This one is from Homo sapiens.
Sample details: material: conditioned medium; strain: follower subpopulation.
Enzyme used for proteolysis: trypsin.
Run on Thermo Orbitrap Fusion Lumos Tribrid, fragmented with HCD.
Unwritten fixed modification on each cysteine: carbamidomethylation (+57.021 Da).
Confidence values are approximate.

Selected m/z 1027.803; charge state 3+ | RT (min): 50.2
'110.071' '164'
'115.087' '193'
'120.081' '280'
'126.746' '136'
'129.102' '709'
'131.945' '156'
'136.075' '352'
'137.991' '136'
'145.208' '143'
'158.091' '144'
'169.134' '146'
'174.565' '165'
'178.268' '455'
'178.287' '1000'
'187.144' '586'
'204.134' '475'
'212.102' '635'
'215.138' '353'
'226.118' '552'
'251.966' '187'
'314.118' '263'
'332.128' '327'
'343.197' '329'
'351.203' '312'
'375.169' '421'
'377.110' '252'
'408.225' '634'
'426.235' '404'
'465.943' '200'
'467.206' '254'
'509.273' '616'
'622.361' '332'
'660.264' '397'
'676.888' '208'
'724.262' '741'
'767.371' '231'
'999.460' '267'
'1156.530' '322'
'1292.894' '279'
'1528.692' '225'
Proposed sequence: TIQTICLPSM(+15.99)YNDPQFGTSCEITGFGK 0.90
Share of listed intensity explained: 57% | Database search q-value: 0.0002 | Source protein: Urokinase-type plasminogen activator (PLAU, P00749) | Protein positions: 294-320 | Protein's organism: Homo sapiens
Peak identities:
* 120.081 = imm. F
* 129.102 = y1-H2O
* 136.075 = imm. Y
* 187.144 = a2
* 204.134 = y2
* 215.138 = b2
* 314.118 = internal-PSM(+15.99)-H2O
* 332.128 = internal-PSM(+15.99)
* 343.197 = b3
* 351.203 = y3
* 375.169 = internal-TIC
* 377.110 = internal-SCE
* 408.225 = y4
* 426.235 = b4-H2O
* 509.273 = y5
* 622.361 = y6
* 724.262 = internal-PSM(+15.99)YND
* 1156.530 = y11
* 1528.692 = y14